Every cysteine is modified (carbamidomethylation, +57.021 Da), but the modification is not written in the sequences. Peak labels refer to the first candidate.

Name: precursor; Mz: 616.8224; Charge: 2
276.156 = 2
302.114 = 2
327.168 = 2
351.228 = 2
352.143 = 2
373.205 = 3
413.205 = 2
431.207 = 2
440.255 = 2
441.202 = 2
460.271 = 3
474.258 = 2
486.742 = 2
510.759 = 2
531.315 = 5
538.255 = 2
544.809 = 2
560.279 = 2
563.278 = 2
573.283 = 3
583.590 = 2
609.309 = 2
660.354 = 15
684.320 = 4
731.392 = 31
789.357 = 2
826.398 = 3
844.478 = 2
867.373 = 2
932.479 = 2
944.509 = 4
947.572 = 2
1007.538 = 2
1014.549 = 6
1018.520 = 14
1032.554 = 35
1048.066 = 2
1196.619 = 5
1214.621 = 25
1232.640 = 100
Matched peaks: y(2) +EK at 276.16 | y(4) +AL at 460.27 | y(5) +A at 531.32 | y(6) +E at 660.35 | y(7) +A at 731.39 | y(9) +SK[+86.0368] at 1032.55 | b(5) at 573.28 | y(9)-H2O at 1014.55 | b(6)-H2O at 684.32 | b(8)-H2O at 826.40 | p at 1232.64 | SK[+86.0368]A internal at 373.21
Putative peptide: AESK[+86.0368]AEAALEK, highly likely, 90%
PTMs: hydroxyisobutyrylation on K4
Elemental formula: C52H89N13O21
Intensity explained: 69%
Cleavages seen: 6 of 10
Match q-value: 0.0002
From protein: Rootletin (Crocc, Q8CJ40)
Neutral mass: 1231.630 Da

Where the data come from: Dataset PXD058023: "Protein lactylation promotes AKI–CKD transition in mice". The sample analysed here came from Mus musculus. Sample details: material: kidney. Digest: trypsin. Acquired on timsTOF Pro. Note that fragments of known charge are reported as if singly charged.